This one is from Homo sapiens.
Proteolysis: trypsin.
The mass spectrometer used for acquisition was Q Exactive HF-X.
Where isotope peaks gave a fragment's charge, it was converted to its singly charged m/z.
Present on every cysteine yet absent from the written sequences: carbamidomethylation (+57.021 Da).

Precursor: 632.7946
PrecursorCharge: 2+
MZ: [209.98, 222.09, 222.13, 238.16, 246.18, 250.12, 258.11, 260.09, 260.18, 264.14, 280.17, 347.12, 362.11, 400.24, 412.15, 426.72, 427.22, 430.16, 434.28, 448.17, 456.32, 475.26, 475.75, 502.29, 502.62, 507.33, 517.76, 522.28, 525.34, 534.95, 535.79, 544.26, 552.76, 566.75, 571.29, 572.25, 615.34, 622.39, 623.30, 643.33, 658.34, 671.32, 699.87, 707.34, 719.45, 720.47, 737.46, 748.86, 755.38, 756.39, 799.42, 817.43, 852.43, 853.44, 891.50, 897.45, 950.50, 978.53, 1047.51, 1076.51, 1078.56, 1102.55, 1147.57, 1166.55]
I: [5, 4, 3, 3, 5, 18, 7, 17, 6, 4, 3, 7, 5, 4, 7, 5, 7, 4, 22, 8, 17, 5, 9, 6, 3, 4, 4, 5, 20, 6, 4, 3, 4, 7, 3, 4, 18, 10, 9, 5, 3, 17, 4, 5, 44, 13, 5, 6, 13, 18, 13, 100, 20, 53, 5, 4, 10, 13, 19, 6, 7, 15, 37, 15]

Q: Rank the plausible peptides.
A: TSSGDPPS[Phospho]PLVK, probability 99%

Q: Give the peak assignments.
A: {"246.18": "y2", "258.11": "b3-H2O", "260.09": "internal SGD", "347.12": "internal SSGD", "362.11": "internal PPS[Phospho]", "430.16": "b5-H2O", "448.17": "b5", "456.32": "y4", "525.34": "y5-H3PO4", "572.25": "internal PPS[Phospho]PL", "622.39": "y6-H3PO4", "671.32": "internal PPS[Phospho]PLV", "719.45": "y7-H3PO4", "799.42": "y7-H2O", "817.43": "y7", "891.50": "y9-H3PO4", "978.53": "y10-H3PO4", "1076.51": "y10"}

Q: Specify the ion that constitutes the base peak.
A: The peak at m/z 817.43 is y7: the last 7 residues (PPSPLVK), charge 1+.